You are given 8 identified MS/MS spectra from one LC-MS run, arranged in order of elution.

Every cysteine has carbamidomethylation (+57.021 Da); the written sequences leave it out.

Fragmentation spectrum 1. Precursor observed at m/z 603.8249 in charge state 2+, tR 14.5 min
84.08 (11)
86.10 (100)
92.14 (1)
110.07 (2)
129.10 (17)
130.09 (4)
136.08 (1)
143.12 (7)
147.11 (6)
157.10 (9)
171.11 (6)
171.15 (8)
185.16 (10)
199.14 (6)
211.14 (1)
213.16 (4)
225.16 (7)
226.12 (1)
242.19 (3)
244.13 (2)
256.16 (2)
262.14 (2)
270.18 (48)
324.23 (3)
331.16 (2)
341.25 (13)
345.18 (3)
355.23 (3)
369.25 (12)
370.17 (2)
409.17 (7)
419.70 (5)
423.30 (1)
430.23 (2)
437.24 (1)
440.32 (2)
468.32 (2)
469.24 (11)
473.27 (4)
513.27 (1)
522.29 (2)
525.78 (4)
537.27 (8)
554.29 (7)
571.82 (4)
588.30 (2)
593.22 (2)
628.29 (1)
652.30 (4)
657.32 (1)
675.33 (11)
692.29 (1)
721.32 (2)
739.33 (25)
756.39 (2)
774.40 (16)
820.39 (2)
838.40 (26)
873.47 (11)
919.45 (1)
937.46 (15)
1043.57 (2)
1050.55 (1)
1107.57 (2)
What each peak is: imm(K-NH3) (84.08), imm(L/I) (86.10), a2 (129.10), y1-NH3 (130.09), int. GI-CO (143.12), y1 (147.11), b2 (157.10), int. GI (171.11), int. VV-CO (171.15), int. IV-CO (185.16), int. VV (199.14), int. IV (213.16), a3 (242.19), y2-H2O (244.13), y2 (262.14), b3 (270.18), int. SDK (331.16), a4 (341.25), y3-CH4SO (345.18), b4 (369.25), y6++ (370.17), y3 (409.17), y7++ (419.70), int. VSDK (430.23), y8-CH4SO++ (437.24), a5 (440.32), b5 (468.32), y8++ (469.24), y4-CH4SO (473.27), y10-CH4SO++ (522.29), y9++ (525.78), y4 (537.27), y10++ (554.29), parent-CH4SO++ (571.82), y5-CH4SO (588.30), y5 (652.30), y6-CH4SO (675.33), y6-H2O (721.32), y6 (739.33), y7-CH4SO (774.40), y7-H2O (820.39), y7 (838.40), y8-CH4SO (873.47), y8-H2O (919.45), y8 (937.46), y10-CH4SO (1043.57), y9 (1050.55), y10 (1107.57)
Leading candidate: VGIVVSDKM(+15.99)DK (0.99)

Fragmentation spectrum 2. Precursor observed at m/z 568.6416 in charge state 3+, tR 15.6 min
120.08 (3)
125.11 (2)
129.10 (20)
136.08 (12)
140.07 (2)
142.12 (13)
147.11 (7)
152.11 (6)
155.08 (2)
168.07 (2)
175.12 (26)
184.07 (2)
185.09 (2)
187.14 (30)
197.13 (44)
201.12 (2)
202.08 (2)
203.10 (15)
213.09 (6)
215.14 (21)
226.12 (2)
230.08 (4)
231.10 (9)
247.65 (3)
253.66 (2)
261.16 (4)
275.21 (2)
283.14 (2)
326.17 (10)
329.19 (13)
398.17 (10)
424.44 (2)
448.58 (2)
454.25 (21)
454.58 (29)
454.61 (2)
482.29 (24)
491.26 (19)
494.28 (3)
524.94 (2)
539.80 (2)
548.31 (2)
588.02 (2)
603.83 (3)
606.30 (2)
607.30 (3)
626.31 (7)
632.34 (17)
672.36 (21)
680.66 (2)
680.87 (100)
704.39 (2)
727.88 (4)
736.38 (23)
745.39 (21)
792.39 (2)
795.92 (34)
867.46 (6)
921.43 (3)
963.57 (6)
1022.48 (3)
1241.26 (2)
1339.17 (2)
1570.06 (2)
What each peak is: imm(Y) (136.08), int. PG (155.08), y1 (175.12), a2 (187.14), b2-H2O (197.13), int. TE-CO (203.10), int. TE-H2O (213.09), b2 (215.14), int. TE (231.10), y3++ (247.65), int. PGQ (283.14), b3-H2O (326.17), int. PGQD (398.17), y11+++ (454.25), y11+++ isotope (454.58), y7++ (482.29), y3 (494.28), y8++ (539.80), y9++ (603.83), y4-NH3 (606.30), y10++ (632.34), y11-NH3++ (672.36), y11++ (680.87), y12-H2O++ (736.38), y12++ (745.39), y13++ (795.92), y7 (963.57)
Leading candidate: ITEPGQDKLVEYRR (0.99)

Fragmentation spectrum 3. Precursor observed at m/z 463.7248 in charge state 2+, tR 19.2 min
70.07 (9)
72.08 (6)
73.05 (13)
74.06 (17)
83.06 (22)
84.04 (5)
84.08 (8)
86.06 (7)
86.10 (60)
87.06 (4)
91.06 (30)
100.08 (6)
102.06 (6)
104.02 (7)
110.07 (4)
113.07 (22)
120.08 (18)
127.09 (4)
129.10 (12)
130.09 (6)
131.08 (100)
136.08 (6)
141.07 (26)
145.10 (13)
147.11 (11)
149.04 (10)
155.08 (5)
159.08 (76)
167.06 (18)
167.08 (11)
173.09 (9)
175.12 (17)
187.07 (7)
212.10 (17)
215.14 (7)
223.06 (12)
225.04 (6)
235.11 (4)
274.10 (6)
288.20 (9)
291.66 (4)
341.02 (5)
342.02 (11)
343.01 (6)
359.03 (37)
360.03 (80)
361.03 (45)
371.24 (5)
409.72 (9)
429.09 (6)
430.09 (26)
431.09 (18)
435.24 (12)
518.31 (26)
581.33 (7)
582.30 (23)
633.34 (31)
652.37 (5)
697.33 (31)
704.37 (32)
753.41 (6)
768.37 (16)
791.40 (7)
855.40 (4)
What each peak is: imm(L/I) (86.10), imm(F) (120.08), a2 (131.08), b2-H2O (141.07), b2 (159.08), y1 (175.12), b3-H2O (212.10), int. SAD (274.10), y2 (288.20), y4++ (291.66), y3-CH4SO (371.24), y3 (435.24), y4-CH4SO (518.31), y4 (582.30), y5-CH4SO (633.34), y5 (697.33), y6-CH4SO (704.37), y6 (768.37), y7-CH4SO (791.40), y7 (855.40)
Leading candidate: ASADFM(+15.99)IR (0.99)

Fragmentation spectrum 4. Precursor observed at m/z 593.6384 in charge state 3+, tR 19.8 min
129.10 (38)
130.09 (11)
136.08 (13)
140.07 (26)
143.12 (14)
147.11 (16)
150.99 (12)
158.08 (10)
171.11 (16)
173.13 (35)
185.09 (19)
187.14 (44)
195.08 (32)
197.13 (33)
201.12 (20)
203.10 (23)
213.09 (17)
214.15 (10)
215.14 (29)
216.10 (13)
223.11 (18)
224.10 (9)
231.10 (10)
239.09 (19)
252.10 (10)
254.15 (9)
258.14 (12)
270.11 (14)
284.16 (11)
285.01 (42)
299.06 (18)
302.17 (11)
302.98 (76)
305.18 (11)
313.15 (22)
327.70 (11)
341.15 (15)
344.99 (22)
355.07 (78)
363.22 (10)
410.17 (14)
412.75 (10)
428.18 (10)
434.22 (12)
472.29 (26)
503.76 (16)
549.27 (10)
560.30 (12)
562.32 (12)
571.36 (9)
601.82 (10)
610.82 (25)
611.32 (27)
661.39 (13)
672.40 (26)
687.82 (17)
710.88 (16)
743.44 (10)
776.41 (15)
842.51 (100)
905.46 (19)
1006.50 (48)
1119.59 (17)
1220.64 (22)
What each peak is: y1-H2O (129.10), y1-NH3 (130.09), y1 (147.11), a2 (203.10), b2-H2O (213.09), int. GAS (216.10), b2 (231.10), b3-H2O (270.11), int. SIT-H2O (284.16), int. SIT (302.17), y3 (305.18), b4-H2O (341.15), b5-H2O (428.18), y4 (434.22), y9++ (503.76), y10++ (560.30), y5 (562.32), y11-H2O++ (601.82), y11++ (610.82), y11++ isotope (611.32), y6 (661.39), y13++ (710.88), y7 (776.41), y8 (905.46), y9 (1006.50), y10 (1119.59), y11 (1220.64)
Leading candidate: ETGASITLTEDVKEGTK (0.99)

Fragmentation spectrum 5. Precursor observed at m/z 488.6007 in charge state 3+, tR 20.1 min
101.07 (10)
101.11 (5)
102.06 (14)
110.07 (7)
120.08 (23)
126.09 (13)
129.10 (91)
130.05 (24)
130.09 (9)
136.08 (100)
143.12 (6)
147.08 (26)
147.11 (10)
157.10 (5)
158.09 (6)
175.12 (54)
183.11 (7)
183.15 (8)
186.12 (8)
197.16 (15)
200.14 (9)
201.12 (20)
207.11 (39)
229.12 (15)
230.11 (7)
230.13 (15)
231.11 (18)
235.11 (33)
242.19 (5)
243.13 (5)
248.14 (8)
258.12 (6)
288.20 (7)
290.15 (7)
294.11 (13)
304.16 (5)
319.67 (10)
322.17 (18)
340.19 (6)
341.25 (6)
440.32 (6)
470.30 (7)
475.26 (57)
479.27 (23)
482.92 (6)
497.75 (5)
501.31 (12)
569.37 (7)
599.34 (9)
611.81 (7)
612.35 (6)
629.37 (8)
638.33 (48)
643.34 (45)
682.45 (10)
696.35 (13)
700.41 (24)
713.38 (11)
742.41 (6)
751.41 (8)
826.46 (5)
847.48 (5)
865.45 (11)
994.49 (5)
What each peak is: a1 (101.11), imm(E) (102.06), imm(Y) (136.08), y1-NH3 (158.09), y1 (175.12), b2 (242.19), y2 (290.15), y5++ (319.67), b3-NH3 (340.19), b4 (470.30), y4 (475.26), parent-NH3+++ (482.92), y8++ (497.75), b5 (599.34), y10++ (611.81), y5 (638.33), b6-NH3 (696.35), b6 (713.38), y6 (751.41), b7 (826.46), y7 (865.45), y8 (994.49)
Leading candidate: KLDIENLYGKDR (0.99)

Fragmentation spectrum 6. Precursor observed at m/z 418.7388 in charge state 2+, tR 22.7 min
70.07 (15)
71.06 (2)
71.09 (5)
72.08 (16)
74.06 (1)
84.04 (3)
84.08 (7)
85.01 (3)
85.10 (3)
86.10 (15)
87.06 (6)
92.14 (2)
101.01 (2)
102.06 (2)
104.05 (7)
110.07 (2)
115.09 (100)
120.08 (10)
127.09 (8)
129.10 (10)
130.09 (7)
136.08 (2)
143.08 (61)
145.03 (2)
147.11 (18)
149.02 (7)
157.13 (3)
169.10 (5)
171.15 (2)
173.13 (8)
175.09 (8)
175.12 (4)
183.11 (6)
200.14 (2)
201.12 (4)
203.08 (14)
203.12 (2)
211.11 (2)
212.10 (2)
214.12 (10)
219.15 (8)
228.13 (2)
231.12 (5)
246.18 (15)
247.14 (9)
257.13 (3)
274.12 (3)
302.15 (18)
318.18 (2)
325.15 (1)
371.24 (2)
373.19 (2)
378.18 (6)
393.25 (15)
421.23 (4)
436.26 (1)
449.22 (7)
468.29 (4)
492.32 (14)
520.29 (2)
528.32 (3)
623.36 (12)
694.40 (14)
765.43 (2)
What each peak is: imm(V) (72.08), imm(K-NH3) (84.08), imm(M) (104.05), a2 (115.09), imm(F) (120.08), y1-H2O (129.10), y1-NH3 (130.09), b2 (143.08), y1 (147.11), int. AM-CO (175.09), int. AM (203.08), int. MV-CO (203.12), b3 (214.12), int. VF-CO (219.15), int. MV (231.12), y2 (246.18), int. VF (247.14), int. AAM (274.12), int. AMV (302.15), int. AAMV (373.19), int. MVF (378.18), y3 (393.25), int. AMVF (449.22), y4 (492.32), y5 (623.36), y6 (694.40), y7 (765.43)
Leading candidate: AAAMVFVK (0.99)

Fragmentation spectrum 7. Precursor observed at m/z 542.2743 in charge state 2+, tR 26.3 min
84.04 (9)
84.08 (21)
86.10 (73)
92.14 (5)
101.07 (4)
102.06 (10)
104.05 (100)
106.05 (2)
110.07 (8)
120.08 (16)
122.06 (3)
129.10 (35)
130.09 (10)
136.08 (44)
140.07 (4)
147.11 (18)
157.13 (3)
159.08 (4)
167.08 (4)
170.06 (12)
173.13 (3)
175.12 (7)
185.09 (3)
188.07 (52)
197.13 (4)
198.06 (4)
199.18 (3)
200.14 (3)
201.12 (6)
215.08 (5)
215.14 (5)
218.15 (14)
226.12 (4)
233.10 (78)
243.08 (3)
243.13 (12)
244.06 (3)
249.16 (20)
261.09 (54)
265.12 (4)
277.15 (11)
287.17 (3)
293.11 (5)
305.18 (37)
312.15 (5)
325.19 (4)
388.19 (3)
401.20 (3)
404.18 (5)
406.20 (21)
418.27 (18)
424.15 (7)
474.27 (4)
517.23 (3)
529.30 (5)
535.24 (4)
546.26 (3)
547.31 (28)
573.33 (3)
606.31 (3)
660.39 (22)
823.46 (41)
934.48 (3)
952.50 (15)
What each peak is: imm(E-H2O) (84.04), imm(K-NH3) (84.08), imm(L/I) (86.10), imm(E) (102.06), imm(M) (104.05), y1-H2O (129.10), y1-NH3 (130.09), imm(Y) (136.08), y1 (147.11), int. SA (159.08), y2-H2O (200.14), y2-NH3 (201.12), int. IE-CO (215.14), y2 (218.15), a2 (233.10), b2-H2O (243.08), int. IE (243.13), int. YI-CO (249.16), b2 (261.09), int. EY-CO (265.12), int. YI (277.15), y3-H2O (287.17), int. EY (293.11), y3 (305.18), int. EYI-H2O (388.19), int. EISA (401.20), int. EYI (406.20), y4 (418.27), b3 (424.15), y5-H2O (529.30), int. EYIE (535.24), y5 (547.31), y6 (660.39), y7 (823.46), y8-H2O (934.48), y8 (952.50)
Leading candidate: MEYIEISAK (0.99)

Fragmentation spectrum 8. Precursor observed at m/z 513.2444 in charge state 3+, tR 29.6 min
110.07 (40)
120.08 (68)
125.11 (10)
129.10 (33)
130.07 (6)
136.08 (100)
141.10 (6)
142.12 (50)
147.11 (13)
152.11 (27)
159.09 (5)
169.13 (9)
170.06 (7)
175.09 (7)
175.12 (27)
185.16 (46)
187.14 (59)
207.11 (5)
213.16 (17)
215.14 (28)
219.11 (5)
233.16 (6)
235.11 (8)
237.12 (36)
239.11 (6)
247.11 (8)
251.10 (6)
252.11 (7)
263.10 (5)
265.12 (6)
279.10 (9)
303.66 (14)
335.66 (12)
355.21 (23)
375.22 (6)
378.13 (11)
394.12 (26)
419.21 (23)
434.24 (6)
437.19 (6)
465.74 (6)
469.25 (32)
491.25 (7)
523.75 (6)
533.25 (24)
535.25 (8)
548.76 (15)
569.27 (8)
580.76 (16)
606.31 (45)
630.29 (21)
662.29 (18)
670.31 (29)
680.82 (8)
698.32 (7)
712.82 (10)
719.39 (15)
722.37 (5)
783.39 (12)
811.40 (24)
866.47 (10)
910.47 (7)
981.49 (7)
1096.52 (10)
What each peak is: imm(H) (110.07), imm(F) (120.08), imm(Y) (136.08), y1 (175.12), a2 (187.14), b2 (215.14), int. DF-CO (235.11), int. TY-CO (237.12), int. TY-H2O (247.11), int. YD-CO (251.10), int. HN (252.11), int. DF (263.10), int. TY (265.12), int. YD (279.10), y5-CH4SO++ (303.66), y5++ (335.66), y3-CH4SO (355.21), int. DDF (378.13), int. YDD (394.12), y3 (419.21), y7++ (465.74), y4-CH4SO (469.25), y4 (533.25), y9-CH4SO++ (548.76), y9++ (580.76), y5-CH4SO (606.31), y10-CH4SO++ (630.29), y10++ (662.29), y5 (670.31), y11-CH4SO++ (680.82), y11++ (712.82), y6-CH4SO (719.39), y6 (783.39), y7-CH4SO (866.47), y8-CH4SO (981.49), y9-CH4SO (1096.52)
Leading candidate: LTYDDFLHNPM(+15.99)R (0.99)

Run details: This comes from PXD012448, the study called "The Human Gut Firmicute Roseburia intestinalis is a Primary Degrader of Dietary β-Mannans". The sample was taken from Roseburia intestinalis L1-82. Sample conditions: strain: L1-82; genome: PRJNA30005; medium: YCFA with 0.5% acetylated galactoglucomannan; time: mid-exponential phase. Digestion enzyme: trypsin. Acquisition: HCD on Q Exactive.